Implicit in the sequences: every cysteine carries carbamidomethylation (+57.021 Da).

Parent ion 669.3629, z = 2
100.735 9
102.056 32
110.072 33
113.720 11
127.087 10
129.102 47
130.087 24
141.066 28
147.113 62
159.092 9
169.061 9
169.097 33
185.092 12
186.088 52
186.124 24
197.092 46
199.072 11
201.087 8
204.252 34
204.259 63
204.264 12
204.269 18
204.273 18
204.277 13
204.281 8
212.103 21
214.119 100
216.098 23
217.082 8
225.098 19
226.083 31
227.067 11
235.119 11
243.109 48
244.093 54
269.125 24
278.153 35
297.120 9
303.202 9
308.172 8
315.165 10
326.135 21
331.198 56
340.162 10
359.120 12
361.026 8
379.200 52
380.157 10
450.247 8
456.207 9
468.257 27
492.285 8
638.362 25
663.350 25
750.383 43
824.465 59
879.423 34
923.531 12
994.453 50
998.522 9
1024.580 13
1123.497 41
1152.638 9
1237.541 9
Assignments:
ion	m/z
y1	147.113
y3	331.198
y4	468.257
y6	638.362
y8	824.465
y9	923.531
y10	1024.580
y12	1152.638
b2	186.088
b3	243.109
y1-H2O	129.102
y1-NH3	130.087
y4-H2O	450.247
b2-NH3	169.061
b3-H2O	225.098
b3-NH3	226.083
b4-NH3	297.120
int. GIH	308.172
imm. H	110.072
What it could be:
#1 ANGATVSVGIHPSK 99%
Precursor mass error: +1.0 ppm | Matched intensity: 34%
Apparently also in the isolation window: VNEDESGNITMK/2 at m/z 668.81, with b2 214.119, y2 278.153, y3 379.200, y4 492.285, y6 663.350, y7 750.383, y8 879.423, y9 994.453, y10 1123.497, y11 1237.541

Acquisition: Protease for the digest: trypsin. Run on Q Exactive.